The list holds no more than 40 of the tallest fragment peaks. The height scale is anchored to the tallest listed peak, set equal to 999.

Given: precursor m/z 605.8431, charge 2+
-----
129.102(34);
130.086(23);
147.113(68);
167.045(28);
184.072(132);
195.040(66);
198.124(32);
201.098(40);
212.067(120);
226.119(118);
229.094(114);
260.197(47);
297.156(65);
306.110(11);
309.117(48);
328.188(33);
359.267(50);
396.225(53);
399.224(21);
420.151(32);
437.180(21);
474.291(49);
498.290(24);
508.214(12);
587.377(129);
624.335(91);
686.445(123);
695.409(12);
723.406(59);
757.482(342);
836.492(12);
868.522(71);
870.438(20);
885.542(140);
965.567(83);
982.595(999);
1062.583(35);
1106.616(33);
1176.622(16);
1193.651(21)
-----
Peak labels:
- y1, 147.113
- y2, 260.197
- y3, 359.267
- y4, 474.291
- y5, 587.377
- y6, 686.445
- y7, 757.482
- y8, 885.542
- y9, 982.595
- b2, 229.094
- y1-H2O, 129.102
- y1-NH3, 130.086
- y8-NH3, 868.522
- y9-NH3, 965.567
- b2-NH3, 212.067
- b3-NH3, 309.117
- b4-NH3, 437.180
- b5-NH3, 508.214
- a2, 201.098
- int(PQ-CO), 198.124
- int(PQ), 226.119
- int(PQA), 297.156
- int(VLD), 328.188
- int(PQAV), 396.225
- int(AVLD), 399.224
- int(PQAVLD), 624.335
Peptide matches:
1) NNPQAVLDVLK (confident, 99%)
Modified residues: none | Elemental formula: C53H91N15O17 | Monoisotopic mass: 1209.6717 Da | Mass error: -0.1 ppm | Bonds covered: 9 of 10 | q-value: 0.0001 | Precursor neutral mass: 1209.672 Da | Stretches of unproven order: none

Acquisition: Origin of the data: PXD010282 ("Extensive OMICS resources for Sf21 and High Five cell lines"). Organisms in this study: Spodoptera frugiperda and Trichoplusia ni. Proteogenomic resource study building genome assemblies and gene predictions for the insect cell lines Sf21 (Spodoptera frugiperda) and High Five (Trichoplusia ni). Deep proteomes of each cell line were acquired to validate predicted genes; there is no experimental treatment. The sample: strain: High Five; material: cells; extract: tryptic peptides, high pH reversed-phase prefractionated; method: MaxQuant Andromeda peak list, HCD FTMS. Protein digestion was performed with trypsin. These are deconvoluted peaks, so an ion of higher charge, the precursor included, can appear at its 1+ m/z.